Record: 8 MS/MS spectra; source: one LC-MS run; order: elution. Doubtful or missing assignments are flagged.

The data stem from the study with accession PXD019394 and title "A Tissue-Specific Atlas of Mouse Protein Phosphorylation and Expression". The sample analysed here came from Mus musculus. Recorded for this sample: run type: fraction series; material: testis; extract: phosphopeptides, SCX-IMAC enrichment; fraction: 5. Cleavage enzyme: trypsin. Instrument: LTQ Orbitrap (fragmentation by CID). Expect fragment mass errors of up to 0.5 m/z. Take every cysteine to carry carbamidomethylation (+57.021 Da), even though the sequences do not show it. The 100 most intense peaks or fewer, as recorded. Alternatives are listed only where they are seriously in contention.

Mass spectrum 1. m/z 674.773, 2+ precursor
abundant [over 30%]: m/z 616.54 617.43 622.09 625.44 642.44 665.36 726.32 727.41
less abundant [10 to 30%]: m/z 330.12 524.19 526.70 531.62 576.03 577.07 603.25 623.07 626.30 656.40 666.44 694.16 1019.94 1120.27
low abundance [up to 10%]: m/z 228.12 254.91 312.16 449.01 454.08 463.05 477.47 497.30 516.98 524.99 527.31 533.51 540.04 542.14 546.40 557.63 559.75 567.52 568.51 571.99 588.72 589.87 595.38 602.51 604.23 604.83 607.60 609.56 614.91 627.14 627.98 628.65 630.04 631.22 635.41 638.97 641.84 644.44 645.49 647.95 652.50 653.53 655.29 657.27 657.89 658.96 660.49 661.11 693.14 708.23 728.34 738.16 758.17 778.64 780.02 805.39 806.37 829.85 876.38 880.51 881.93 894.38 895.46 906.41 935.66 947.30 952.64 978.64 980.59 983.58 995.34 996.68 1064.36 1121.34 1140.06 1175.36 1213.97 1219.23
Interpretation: ARPATASAPAT(ph)S(ph)S isolated at M+1, 45% / ARPATASAPATS(ph)S(ph) isolated at M+1, 45% / ARPATASAPAT(ph)SS(ph) isolated at M+1, 5%
Annotated peaks (first sequence): b2 = 228.12; y3 = 454.08; b5 = 497.30; y5-98 = 524.19; y5 = 622.09; y5 13C = 623.07; parent-98^2+ = 625.44; b7 = 655.29; parent-18^2+ = 665.36; y6 = 693.14; b8-18 = 708.23; b8 = 726.32; b9-18 = 805.39; b10-18 = 876.38; b10 = 894.38; b10 13C = 895.46; y11 = 1120.27; y11 13C = 1121.34

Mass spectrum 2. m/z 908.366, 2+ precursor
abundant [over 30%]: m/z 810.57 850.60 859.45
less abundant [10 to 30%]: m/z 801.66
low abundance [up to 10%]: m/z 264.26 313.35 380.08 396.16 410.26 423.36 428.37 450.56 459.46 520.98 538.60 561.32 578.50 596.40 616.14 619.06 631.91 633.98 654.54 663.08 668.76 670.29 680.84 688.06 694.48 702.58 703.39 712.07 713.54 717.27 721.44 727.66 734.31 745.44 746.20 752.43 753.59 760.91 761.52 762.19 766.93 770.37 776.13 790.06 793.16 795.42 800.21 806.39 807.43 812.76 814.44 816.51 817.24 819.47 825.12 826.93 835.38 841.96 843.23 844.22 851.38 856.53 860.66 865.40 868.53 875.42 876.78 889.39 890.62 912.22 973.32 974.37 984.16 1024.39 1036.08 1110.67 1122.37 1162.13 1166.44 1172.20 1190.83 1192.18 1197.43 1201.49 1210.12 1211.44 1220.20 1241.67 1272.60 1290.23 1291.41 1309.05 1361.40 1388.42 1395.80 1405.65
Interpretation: S(ph)QS(ph)RSHS(ph)PLPAPPSK, 55% / S(ph)QSRS(ph)HS(ph)PLPAPPSK, 35%
Annotated peaks (first sequence): y4-18 = 410.26; y4 = 428.37; y6 = 596.40; y13-98^2+ = 712.07; y8 = 806.39; y8 13C = 807.43; parent-98^2+ = 859.45; y9 = 973.32; y9 13C = 974.37; y11 = 1197.43; b9 = 1220.20; b11-98 = 1290.23; b11-98 13C = 1291.41; b11 = 1388.42

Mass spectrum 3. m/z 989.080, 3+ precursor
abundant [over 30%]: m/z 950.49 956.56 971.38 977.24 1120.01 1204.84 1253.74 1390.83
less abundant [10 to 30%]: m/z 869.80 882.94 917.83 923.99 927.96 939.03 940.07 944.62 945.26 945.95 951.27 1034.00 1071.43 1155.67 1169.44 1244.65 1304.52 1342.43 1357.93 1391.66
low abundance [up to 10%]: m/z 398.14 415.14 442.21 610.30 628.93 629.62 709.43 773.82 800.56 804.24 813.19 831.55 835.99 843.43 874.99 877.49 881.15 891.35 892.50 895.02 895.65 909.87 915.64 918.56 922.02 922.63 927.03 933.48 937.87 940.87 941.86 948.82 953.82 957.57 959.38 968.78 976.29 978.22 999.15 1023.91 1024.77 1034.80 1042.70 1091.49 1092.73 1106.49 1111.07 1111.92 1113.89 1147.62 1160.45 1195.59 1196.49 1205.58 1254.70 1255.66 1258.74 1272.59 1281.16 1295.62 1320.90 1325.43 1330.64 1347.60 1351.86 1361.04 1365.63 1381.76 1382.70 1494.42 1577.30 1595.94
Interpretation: ALSSTPAVGDS(ph)PENHS(ph)GSVESS(ph)PGSLKK, 35% / ALSSTPAVGDS(ph)PENHSGSVES(ph)S(ph)PGSLKK, 15% / ALSSTPAVGDS(ph)PENHSGS(ph)VESS(ph)PGSLKK, 10% / ALSSTPAVGDS(ph)PENHS(ph)GSVES(ph)SPGSLKK, 10%
Annotated peaks (first sequence): b7-18 = 610.30; b8-18 = 709.43; y24^3+ = 869.80; b18^2+ or y26^3+ = 927.96; y17^2+ = 950.49; parent-98^3+ = 956.56; b19^2+ = 977.24; y18^2+ = 1034.00; y19^2+ = 1091.49; y20^2+ or b22-98^2+ = 1120.01; y22^2+ = 1204.84; y23-18^2+ = 1244.65; y23^2+ = 1253.74; y24^2+ = 1304.52; y26-98^2+ = 1342.43; y25^2+ = 1347.60; b27-98^2+ = 1361.04; y26^2+ = 1390.83

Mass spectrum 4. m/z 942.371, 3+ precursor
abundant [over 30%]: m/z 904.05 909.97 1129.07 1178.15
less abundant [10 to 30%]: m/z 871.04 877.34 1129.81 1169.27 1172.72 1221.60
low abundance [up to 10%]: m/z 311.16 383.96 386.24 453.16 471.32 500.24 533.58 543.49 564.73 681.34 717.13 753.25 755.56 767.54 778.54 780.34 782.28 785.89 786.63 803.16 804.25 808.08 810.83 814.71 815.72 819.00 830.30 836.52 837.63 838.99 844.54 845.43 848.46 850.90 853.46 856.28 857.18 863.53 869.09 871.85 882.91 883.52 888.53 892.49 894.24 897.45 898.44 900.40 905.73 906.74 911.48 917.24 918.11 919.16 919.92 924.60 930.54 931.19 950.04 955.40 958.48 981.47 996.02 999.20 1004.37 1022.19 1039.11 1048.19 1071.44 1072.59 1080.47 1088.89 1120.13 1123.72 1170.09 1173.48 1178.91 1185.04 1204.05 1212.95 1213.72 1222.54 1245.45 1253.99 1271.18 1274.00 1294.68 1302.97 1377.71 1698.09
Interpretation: GYYSPYSVSGSGSTAGS(ph)RT(ph)GSRTGS(ph)R, 35% / GYYSPYSVSGSGSTAGS(ph)RTGSRT(ph)GS(ph)R, 20% / GYYSPYSVSGSGSTAGS(ph)RTGS(ph)RT(ph)GSR, 20% / GYYSPYSVSGSGSTAGS(ph)RT(ph)GSRT(ph)GSR, 5%
Annotated peaks (first sequence): b3 = 383.96; b4 = 471.32; y13^2+ = 767.54; y22^3+ = 785.89; y24^3+ = 869.09; y16^2+ = 882.91; parent-98^3+ = 909.97; y17^2+ = 911.48; y20^2+ = 1048.19; y21-98^2+ = 1080.47; y21^2+ = 1129.81; y22-18^2+ or y22-17^2+ = 1169.27; y23-98^2+ = 1172.72; y22^2+ = 1178.15; y23^2+ = 1221.60; y24-98^2+ = 1253.99; y24^2+ = 1302.97

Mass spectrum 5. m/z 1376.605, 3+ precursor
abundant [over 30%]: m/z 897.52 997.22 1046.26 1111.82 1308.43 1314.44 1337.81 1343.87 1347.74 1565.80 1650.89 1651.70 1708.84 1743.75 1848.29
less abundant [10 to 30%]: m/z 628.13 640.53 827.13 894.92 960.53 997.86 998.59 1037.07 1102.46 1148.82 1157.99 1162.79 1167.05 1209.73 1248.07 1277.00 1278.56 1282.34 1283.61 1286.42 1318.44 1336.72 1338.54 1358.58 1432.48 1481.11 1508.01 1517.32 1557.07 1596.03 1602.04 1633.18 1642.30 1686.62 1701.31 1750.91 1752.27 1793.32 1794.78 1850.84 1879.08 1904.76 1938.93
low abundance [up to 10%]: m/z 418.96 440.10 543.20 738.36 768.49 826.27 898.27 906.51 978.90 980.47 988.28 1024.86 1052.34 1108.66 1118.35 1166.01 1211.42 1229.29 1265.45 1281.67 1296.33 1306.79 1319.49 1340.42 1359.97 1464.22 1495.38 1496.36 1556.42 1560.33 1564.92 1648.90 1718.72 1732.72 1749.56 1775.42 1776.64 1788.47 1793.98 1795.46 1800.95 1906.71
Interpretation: ADPQDLADPQDRGDS(ph)Q(deam)DMPSLPGTSDEPIPSGQPVCPR isolated at M+1, 65% / ADPQDLADPQ(deam)DRGDS(ph)QDMPSLPGTSDEPIPSGQPVCPR isolated at M+1, 10% / ADPQDLADPQDRGDS(ph)QDMPSLPGTSDEPIPSGQPVCPR isolated at M+2, 10%
Annotated peaks (first sequence): b6 = 640.53; y6-18 = 738.36; y17^2+ = 897.52; b9-17 = 906.51; y19^2+ = 997.86; y20^2+ = 1046.26; y21^2+ = 1111.82; y35^3+ = 1282.34; y36^3+ = 1314.44; y12 = 1336.72; b25^2+ = 1338.54; parent-98^3+ = 1343.87; y27-98^2+ = 1432.48; y27^2+ = 1481.11; b29^2+ = 1565.80; b31-18^2+ = 1648.90; y30^2+ = 1651.70; b32^2+ = 1686.62; b33-98^2+ = 1701.31; y31^2+ = 1708.84; y17 = 1793.98; y33^2+ = 1800.95; b35^2+ = 1848.29; b18-98 = 1938.93

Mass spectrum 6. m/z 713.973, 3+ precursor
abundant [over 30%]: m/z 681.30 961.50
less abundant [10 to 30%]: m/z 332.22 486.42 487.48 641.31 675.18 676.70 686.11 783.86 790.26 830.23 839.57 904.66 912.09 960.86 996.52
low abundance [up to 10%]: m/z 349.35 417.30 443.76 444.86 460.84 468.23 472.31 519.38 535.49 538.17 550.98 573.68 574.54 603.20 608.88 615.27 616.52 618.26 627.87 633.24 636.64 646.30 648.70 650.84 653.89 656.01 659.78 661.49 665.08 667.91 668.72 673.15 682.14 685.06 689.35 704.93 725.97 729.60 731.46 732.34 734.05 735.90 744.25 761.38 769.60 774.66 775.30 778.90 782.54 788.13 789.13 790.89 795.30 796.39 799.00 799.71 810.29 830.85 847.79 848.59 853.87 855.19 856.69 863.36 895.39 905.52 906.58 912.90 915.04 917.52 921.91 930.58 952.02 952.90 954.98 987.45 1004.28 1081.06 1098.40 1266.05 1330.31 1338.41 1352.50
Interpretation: FALLQVDSGS(ph)GSDS(ph)EPGKGK isolated at M+1, 30% / FALLQVDSGS(ph)GS(ph)DSEPGKGK isolated at M+1, 25% / FALLQVDS(ph)GSGSDS(ph)EPGKGK isolated at M+1, 15% / FALLQVDS(ph)GSGS(ph)DSEPGKGK isolated at M+1, 15%
Annotated peaks (first sequence): y3 or b3 = 332.22; y5 = 486.42; y6 = 615.27; y12^2+ = 633.24; y18^3+ = 641.31; y13^2+ = 676.70; parent-98^3+ = 681.30; y15^2+ = 783.86; y17^2+ or b17^2+ = 904.66; y18-98^2+ = 912.09; y18^2+ = 960.86; y19-18^2+ = 987.45; y19^2+ = 996.52; b10 = 1098.40; y13 = 1352.50

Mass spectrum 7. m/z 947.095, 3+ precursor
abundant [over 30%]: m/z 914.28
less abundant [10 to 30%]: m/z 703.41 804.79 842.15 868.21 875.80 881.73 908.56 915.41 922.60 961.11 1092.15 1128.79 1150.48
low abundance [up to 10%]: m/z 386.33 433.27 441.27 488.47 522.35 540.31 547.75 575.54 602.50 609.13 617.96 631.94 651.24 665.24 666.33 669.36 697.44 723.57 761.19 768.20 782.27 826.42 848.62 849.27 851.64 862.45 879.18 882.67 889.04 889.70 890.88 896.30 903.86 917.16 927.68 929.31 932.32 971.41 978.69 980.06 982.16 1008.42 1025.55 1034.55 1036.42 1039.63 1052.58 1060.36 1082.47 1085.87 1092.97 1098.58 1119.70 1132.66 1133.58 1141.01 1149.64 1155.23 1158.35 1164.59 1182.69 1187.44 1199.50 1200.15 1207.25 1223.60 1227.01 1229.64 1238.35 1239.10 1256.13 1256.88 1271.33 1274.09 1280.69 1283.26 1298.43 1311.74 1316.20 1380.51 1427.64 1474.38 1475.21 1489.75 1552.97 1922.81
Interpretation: TPELVELS(ph)S(ph)DSEELGPYEKVETVK isolated at M+1, 90%
Annotated peaks: b4 = 441.27; b5-18 = 522.35; b5 = 540.31; b6-18 = 651.24; b6 = 669.36; y6 = 703.41; b7 = 782.27; y14^2+ = 804.79; y16-98^2+ = 896.30; parent-98^3+ = 914.28; b16^2+ = 922.60; y17-98^2+ = 980.06; y18-98^2+ = 1036.42; y19-18^2+ = 1141.01; y20-98^2+ or y19^2+ = 1150.48; y20^2+ = 1199.50; y21^2+ = 1256.13

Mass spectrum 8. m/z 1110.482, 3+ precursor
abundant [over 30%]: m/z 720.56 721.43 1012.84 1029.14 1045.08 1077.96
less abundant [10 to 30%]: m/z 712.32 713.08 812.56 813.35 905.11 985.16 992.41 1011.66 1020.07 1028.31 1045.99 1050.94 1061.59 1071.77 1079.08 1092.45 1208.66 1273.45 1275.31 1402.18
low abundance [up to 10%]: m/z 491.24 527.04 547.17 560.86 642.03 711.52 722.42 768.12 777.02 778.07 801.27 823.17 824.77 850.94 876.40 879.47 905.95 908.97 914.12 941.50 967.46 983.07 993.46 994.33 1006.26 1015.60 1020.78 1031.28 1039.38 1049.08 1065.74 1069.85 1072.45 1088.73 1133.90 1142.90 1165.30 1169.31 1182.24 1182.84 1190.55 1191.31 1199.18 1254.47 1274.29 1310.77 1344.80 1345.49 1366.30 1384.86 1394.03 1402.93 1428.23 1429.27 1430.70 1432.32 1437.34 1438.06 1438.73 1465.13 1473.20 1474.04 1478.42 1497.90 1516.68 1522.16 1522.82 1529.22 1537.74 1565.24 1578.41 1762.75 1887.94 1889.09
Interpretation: (carb)-AAAEAANCIMEVSCGQAESSEKPNAEDMTSK, 60%
Annotated peaks: y13^2+ = 712.32; y15^2+ = 812.56; y16^2+ = 876.40; y17^2+ = 905.11; y18^2+ = 985.16; y9 = 992.41; y9 13C = 993.46; y19^2+ or b10-18 = 1028.31; y20^2+ = 1077.96; b24^2+ = 1275.31; b25^2+ = 1310.77; y26^2+ = 1437.34